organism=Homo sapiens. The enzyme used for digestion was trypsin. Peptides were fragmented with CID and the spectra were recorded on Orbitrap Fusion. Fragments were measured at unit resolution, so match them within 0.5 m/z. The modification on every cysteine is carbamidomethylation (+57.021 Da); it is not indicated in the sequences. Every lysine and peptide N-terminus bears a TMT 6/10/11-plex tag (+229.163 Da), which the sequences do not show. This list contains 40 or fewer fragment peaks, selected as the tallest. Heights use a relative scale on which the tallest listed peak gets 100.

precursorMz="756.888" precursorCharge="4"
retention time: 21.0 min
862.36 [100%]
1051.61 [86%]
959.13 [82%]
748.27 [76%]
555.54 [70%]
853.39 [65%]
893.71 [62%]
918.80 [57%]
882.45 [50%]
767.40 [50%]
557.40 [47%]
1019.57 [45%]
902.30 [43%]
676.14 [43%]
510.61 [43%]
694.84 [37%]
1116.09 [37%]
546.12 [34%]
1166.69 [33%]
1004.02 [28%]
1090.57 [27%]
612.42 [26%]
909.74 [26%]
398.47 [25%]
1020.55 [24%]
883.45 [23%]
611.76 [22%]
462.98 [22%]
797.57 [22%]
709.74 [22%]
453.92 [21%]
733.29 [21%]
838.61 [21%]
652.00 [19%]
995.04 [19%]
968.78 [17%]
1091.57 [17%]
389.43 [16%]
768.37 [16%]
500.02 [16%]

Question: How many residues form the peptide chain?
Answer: Its length is 25 residues.

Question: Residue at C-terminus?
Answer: Arginine, i.e. R.

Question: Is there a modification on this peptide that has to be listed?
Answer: No, none to report.

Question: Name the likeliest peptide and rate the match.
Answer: DLVHTEGQLQNEEIVAHDGSATYLR
Reliability: secure

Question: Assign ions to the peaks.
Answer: 398.47 (b_5(2+)) | 462.98 (b_6(2+)) | 555.54 (b_8(2+)) | 557.40 (b_3) | 611.76 (b_9(2+)) | 652.00 (y_12(2+)) | 676.14 (b_10(2+)) | 767.40 (y_7) | 768.37 (y_7+i) | 797.57 (b_12(2+)) | 862.36 (b_13(2+)) | 882.45 (y_8) | 883.45 (y_8+i) | 902.30 (y_16(2+)) | 909.74 (b_14-H2O(2+)) | 918.80 (b_14(2+)) | 1004.02 (b_16(2+)) | 1019.57 (y_9) | 1020.55 (y_9+i) | 1090.57 (y_10)